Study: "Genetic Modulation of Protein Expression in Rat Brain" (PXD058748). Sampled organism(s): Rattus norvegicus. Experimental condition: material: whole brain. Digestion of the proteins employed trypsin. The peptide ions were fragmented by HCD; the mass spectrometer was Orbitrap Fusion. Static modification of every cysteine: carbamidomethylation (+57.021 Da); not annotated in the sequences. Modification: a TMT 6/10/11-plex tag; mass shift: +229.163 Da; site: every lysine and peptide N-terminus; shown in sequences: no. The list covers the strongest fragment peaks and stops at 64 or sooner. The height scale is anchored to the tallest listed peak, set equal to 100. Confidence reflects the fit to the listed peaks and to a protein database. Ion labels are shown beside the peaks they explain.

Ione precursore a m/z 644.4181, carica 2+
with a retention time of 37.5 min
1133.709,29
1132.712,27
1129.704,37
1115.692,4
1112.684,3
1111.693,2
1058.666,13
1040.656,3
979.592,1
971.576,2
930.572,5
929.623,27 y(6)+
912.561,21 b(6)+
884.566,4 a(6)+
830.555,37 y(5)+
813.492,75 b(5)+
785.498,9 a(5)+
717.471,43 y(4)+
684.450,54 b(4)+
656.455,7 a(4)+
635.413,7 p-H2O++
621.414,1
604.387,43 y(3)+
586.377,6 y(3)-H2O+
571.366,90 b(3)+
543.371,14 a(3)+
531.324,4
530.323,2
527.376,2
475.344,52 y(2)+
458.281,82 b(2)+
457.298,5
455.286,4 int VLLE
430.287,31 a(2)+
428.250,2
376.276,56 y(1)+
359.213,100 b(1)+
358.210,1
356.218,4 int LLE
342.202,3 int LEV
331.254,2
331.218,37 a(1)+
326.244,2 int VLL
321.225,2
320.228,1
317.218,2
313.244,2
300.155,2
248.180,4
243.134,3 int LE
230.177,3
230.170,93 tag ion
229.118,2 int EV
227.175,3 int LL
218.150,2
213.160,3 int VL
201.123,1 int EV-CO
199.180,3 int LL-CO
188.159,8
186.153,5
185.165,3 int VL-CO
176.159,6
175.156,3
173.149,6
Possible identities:
* EVLLEVK [99%]
Modifications: only the fixed ones
Elemental formula: C54[13C]8H108N10[15N]2O16
Intensity explained: 83%
Bond coverage: 6 of 6
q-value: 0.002
Precursor neutral mass: 1286.822 Da
Residues whose order the peaks leave open: none